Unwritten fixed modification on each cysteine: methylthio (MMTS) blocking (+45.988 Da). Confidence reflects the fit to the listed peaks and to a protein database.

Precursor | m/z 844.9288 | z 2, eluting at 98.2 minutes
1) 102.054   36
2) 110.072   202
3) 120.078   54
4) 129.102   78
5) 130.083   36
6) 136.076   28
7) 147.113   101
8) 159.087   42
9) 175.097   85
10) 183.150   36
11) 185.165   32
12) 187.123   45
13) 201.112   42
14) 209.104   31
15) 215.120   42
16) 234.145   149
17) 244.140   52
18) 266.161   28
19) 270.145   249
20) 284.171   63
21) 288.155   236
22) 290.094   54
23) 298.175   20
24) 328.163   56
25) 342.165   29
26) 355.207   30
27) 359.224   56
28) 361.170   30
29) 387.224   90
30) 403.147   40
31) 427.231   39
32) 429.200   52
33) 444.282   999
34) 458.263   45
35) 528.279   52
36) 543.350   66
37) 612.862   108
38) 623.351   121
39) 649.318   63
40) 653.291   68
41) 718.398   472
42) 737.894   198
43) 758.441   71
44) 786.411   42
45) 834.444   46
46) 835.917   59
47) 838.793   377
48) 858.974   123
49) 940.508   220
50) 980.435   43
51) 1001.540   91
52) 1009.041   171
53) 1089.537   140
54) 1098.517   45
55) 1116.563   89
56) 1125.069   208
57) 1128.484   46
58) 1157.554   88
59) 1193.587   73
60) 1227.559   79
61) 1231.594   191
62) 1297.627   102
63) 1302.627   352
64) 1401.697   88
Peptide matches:
#1 SSLVADDGWNTVPISK	firm, 99%
Calculated mass: 1687.8417 Da
Precursor error: +0.8 ppm
Bonds covered: 10 of 15
Protein match: Eukaryotic translation initiation factor 4 gamma 1 (EIF4G1, A0A8V0Z8Y0)
Stretches of unproven order: S1-L3, G8-W9, N10-T11, P13-I14
Assignments: y1-H2O at 129.102, y1 at 147.113, y2 at 234.145, b3-H2O at 270.145, b3 at 288.155, internal TVP at 298.175, b4 at 387.224, y4 at 444.282, b5 at 458.263, y5 at 543.350, y7 at 758.441, parent-H2O++ at 835.917, y9 at 1001.540, y10 at 1116.563, b12-H2O at 1227.559, y11 at 1231.594, y12 at 1302.627, y13 at 1401.697

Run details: Sample organism: Gallus gallus. The digestion used trypsin. The instrument used was Q Exactive.